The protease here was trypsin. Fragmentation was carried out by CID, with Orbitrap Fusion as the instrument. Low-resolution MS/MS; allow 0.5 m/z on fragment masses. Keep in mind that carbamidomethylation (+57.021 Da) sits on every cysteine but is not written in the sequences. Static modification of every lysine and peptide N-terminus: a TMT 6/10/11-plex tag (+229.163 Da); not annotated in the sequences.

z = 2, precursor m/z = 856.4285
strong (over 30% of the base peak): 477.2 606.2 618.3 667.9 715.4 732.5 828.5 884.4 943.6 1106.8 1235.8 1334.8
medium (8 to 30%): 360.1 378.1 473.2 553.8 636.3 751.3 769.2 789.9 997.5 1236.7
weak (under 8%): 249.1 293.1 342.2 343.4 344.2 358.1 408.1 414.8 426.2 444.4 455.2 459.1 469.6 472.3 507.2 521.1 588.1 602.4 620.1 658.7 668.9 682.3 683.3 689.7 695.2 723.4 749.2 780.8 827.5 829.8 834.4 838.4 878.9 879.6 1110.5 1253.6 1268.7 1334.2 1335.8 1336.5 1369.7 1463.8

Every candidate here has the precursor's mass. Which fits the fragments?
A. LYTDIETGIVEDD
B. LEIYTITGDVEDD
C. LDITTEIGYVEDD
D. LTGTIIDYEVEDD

D = LTGTIIDYEVEDD. Matched fragment ions of the b and y series: 8 for A, 9 for B, 8 for C and 20 for D.

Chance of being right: 0.99
Peak labels: y2 = 249.1, b1 = 343.4, y3-H2O = 360.1, y3 = 378.1, b2 = 444.4, y4-H2O = 459.1, a3 = 473.2, y4 = 477.2, b4 = 602.4, y5 = 606.2, b5 = 715.4, y6-H2O = 751.3, y6 = 769.2, b6 = 828.5, y7 = 884.4, b7 = 943.6, y8 = 997.5, b8 = 1106.8, y9 = 1110.5, b9 = 1235.8, b9+i = 1236.7, b10 = 1334.8, b10+i = 1335.8, y12 = 1369.7, b11 = 1463.8